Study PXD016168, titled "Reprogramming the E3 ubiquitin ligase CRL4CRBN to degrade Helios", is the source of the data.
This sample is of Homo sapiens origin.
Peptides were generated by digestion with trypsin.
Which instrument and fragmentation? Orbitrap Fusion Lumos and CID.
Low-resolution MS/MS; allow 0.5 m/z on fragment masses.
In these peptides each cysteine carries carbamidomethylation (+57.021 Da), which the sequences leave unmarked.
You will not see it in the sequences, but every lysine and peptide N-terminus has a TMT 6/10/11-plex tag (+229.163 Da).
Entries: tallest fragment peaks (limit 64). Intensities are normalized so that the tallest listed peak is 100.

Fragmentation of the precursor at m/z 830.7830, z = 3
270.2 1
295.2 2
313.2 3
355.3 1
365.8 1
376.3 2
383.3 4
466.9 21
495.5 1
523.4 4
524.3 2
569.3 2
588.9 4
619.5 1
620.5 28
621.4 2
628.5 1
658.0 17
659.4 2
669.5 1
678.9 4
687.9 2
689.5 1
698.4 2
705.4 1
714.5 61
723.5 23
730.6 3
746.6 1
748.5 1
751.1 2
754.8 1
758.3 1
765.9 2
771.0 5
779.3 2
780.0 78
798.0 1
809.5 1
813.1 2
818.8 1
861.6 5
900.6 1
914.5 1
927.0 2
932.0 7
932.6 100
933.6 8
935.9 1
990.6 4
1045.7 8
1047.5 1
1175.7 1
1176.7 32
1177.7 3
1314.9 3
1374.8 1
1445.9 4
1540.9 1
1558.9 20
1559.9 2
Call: TNTIAMEGEPTAIPSQPFK
ID confidence: 99%
Calculated mass: 2489.3242 Da; Error: +1.2 ppm; Intensity explained: 88%; From protein: Chromodomain-helicase-DNA-binding protein 6 (CHD6, Q8TD26); Residues: 1972-1990; Species: Homo sapiens; Residues whose order the peaks leave open: T1-I4, A5-M6, G8-E9, P10-T11, P14-Q16, P17-F18
Peak assignments:
270.2 1 ?
295.2 2 ?
313.2 3 ?
355.3 1 ?
365.8 1 ?
376.3 2 y(1)+
383.3 4 ?
466.9 21 y(6)++
495.5 1 ?
523.4 4 ?
524.3 2 ?
569.3 2 ?
588.9 4 b(9)++
619.5 1 ?
620.5 28 y(3)+
621.4 2 y(3)+ isotope
628.5 1 ?
658.0 17 y(10)++
659.4 2 b(4)+
669.5 1 ?
678.9 4 b(11)-H2O++
687.9 2 b(11)++
689.5 1 ?
698.4 2 ?
705.4 1 ?
714.5 61 b(12)-H2O++
723.5 23 b(12)++
730.6 3 ?
746.6 1 ?
748.5 1 ?
751.1 2 ?
754.8 1 ?
758.3 1 ?
765.9 2 ?
771.0 5 b(13)-H2O++
779.3 2 ?
780.0 78 b(13)++
798.0 1 ?
809.5 1 ?
813.1 2 ?
818.8 1 ?
861.6 5 b(6)+
900.6 1 ?
914.5 1 ?
927.0 2 b(16)-H2O++
932.0 7 ?
932.6 100 y(6)+
933.6 8 y(6)+ isotope
935.9 1 ?
990.6 4 b(7)+
1045.7 8 y(7)+
1047.5 1 ?
1175.7 1 ?
1176.7 32 b(9)+
1177.7 3 b(9)+ isotope
1314.9 3 y(10)+
1374.8 1 b(11)+
1445.9 4 b(12)+
1540.9 1 ?
1558.9 20 b(13)+
1559.9 2 b(13)+ isotope